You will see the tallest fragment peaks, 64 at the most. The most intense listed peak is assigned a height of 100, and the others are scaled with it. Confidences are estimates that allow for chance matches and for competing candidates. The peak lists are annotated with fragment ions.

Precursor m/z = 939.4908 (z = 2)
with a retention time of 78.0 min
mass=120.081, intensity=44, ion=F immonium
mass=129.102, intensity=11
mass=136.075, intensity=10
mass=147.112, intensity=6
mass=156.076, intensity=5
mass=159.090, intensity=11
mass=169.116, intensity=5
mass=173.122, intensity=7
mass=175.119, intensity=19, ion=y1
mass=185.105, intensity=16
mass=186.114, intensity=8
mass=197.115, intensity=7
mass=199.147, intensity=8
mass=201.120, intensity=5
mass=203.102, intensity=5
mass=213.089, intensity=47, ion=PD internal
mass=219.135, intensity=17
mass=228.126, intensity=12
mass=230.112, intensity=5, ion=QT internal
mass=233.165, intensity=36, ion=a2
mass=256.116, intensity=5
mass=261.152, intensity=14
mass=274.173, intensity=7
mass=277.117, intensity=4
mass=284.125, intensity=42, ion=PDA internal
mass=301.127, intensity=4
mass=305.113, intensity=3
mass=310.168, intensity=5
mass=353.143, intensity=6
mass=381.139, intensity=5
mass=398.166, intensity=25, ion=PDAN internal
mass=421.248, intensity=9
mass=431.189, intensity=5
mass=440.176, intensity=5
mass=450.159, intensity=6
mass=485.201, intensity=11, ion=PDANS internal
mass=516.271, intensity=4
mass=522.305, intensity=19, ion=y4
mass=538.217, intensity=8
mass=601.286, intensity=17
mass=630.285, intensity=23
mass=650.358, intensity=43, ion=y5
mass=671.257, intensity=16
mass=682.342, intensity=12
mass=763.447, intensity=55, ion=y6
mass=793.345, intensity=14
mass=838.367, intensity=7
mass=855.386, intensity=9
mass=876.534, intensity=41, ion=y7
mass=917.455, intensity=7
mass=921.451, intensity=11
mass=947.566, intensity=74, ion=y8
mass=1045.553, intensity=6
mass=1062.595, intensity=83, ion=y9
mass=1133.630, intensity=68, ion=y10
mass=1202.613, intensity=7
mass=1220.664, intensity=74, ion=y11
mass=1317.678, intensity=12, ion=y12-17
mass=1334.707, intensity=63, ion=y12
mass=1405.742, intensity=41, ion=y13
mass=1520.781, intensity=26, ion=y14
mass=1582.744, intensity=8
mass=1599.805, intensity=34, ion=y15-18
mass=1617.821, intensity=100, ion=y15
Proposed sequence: FLPDANSADALLQTFVR [0.99]
Modifications: none
Elemental formula: C85H132N22O26
Share of listed intensity explained: 73%
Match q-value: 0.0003
Measured neutral mass: 1876.967 Da

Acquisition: Proteolytic enzyme: trypsin.